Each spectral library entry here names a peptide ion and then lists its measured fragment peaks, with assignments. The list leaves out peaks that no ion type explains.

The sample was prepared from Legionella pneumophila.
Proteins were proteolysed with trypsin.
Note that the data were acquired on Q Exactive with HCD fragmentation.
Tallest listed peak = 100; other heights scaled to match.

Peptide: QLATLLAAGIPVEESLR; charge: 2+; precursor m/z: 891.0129
101.07 | 9 a1 / 175.12 | 15 y1
197.13 | 14 int(PV) / 199.18 | 8 int(LL-CO)
201.12 | 8 int(SL) / 214.15 | 23 a2
215.14 | 10 int(TL) / 227.18 | 8 int(LL)
242.15 | 33 b2 / 268.17 | 15 int(GIP)
286.18 | 10 int(LAT) / 313.19 | 25 b3
375.23 | 8 y3 / 396.22 | 18 b4-H2O
397.21 | 24 b4-NH3 / 399.26 | 13 int(LATL)
414.23 | 13 b4 / 504.28 | 10 y4
509.31 | 20 b5-H2O / 510.29 | 18 b5-NH3
527.32 | 11 b5 / 622.39 | 13 b6-H2O
623.37 | 8 b6-NH3 / 640.40 | 10 b6
693.43 | 12 b7-H2O / 829.44 | 100 y7
882.01 | 8 prec-H2O++ / 942.53 | 17 y8
999.55 | 94 y9 / 1070.58 | 72 y10
1141.62 | 100 y11 / 1254.70 | 61 y12
1367.79 | 15 y13 / 1468.83 | 14 y14
1539.87 | 10 y15
Estimated confidence: secure, 99%

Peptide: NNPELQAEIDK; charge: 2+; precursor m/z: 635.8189
129.10 | 18 y1-H2O / 130.09 | 9 y1-NH3
147.11 | 23 y1 / 199.11 | 14 int(PE-CO)
201.10 | 16 a2 / 212.07 | 57 b2-NH3
212.10 | 7 int(NP) / 215.14 | 8 int(EL-CO)
227.10 | 29 int(PE) / 229.09 | 45 b2
243.13 | 19 int(EL) / 244.13 | 11 y2-H2O
262.14 | 19 y2 / 309.12 | 14 b3-NH3
340.19 | 11 int(PEL) / 357.21 | 24 y3-H2O
375.22 | 13 y3 / 438.16 | 11 b4-NH3
442.23 | 6 int(ELQA) / 468.25 | 8 int(PELQ)
504.27 | 12 y4 / 512.77 | 7 y9-H2O++
521.78 | 71 y9++ / 539.28 | 8 int(PELQA)
575.30 | 29 y5 / 627.30 | 7 prec-NH3++
668.33 | 16 int(PELQAE) / 685.35 | 6 y6-H2O
686.34 | 9 y6-NH3 / 703.36 | 25 y6
816.45 | 46 y7 / 927.48 | 7 y8-H2O
945.49 | 22 y8 / 1042.54 | 100 y9
Estimated confidence: secure, 99%

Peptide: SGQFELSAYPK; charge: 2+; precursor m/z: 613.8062
101.07 | 72 imm(Q) / 102.06 | 5 imm(E)
117.07 | 13 a2 / 120.08 | 14 imm(F)
129.10 | 15 y1-H2O / 130.09 | 4 y1-NH3
136.08 | 8 imm(Y) / 145.06 | 39 b2
147.11 | 12 y1 / 186.09 | 12 int(GQ)
226.15 | 16 y2-H2O / 244.17 | 100 y2
245.12 | 6 a3 / 249.12 | 5 int(FE-CO)
255.11 | 4 b3-H2O / 256.09 | 4 b3-NH3
259.11 | 6 int(FE-H2O) / 273.12 | 43 b3
277.12 | 9 int(FE) / 390.20 | 6 y3-NH3
407.23 | 31 y3 / 420.19 | 7 b4
478.27 | 9 y4 / 532.77 | 14 y9-H2O++
549.23 | 4 b5 / 565.30 | 36 y5
678.38 | 34 y6 / 789.41 | 6 y7-H2O
807.42 | 37 y7 / 954.49 | 57 y8
1065.53 | 4 y9-NH3
Estimated confidence: secure, 99%

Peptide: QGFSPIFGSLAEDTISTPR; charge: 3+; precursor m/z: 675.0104
102.06 | 9 imm(E) / 120.08 | 88 imm(F)
157.13 | 7 int(LA-CO) / 173.13 | 9 int(SL-CO)
175.12 | 15 y1 / 183.15 | 25 int(PI-CO)
185.13 | 8 int(LA) / 201.09 | 13 int(AE)
201.12 | 10 int(SL) / 205.10 | 11 int(GF)
211.14 | 10 int(PI) / 217.08 | 7 int(DT)
255.14 | 15 y2-NH3 / 272.17 | 52 y2
333.16 | 13 b3 / 373.22 | 44 y3
402.18 | 9 b4-H2O / 403.16 | 13 b4-NH3
420.19 | 14 b4 / 460.25 | 100 y4
502.27 | 8 int(PIFGS) / 517.24 | 8 b5
573.34 | 44 y5 / 612.31 | 21 b6-H2O
613.30 | 15 b6-NH3 / 630.32 | 55 b6
759.38 | 8 b7-H2O / 760.36 | 8 b7-NH3
771.40 | 11 y7-H2O / 777.39 | 10 b7
789.41 | 74 y7 / 834.41 | 8 b8
900.44 | 17 y8-H2O / 903.44 | 43 b9-H2O
918.45 | 82 y8 / 921.45 | 18 b9
971.48 | 14 y9-H2O / 989.49 | 98 y9
1016.52 | 7 b10-H2O / 1034.53 | 8 b10
1102.57 | 11 y10 / 1246.63 | 9 y12
Estimated confidence: secure, 99%

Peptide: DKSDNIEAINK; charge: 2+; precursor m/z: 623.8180
129.10 | 100 y1-H2O / 130.09 | 11 y1-NH3
147.11 | 19 y1 / 226.12 | 62 b2-H2O
227.10 | 4 b2-NH3 / 228.13 | 4 int(NI)
243.15 | 4 y2-H2O / 244.13 | 39 b2
261.16 | 44 y2 / 313.15 | 5 b3-H2O
331.16 | 8 b3 / 374.24 | 12 y3
428.21 | 4 int(NIEA) / 430.19 | 5 int(SDNI)
445.28 | 18 y4 / 446.19 | 8 b4
543.20 | 4 b5-NH3 / 556.31 | 3 y5-H2O
560.23 | 3 b5 / 566.30 | 11 y10++
574.32 | 20 y5 / 614.81 | 6 prec-H2O++
615.31 | 7 prec-NH3++ / 656.29 | 3 b6-NH3
673.32 | 8 b6 / 687.40 | 7 y6
784.35 | 3 b7-H2O / 801.45 | 10 y7
802.36 | 7 b7 / 855.38 | 4 b8-H2O
873.39 | 13 b8 / 916.47 | 14 y8
958.48 | 3 a9 / 968.47 | 3 b9-H2O
985.50 | 7 y9-H2O / 986.48 | 14 b9
1003.51 | 58 y9 / 1100.52 | 3 b10
Estimated confidence: secure, 99%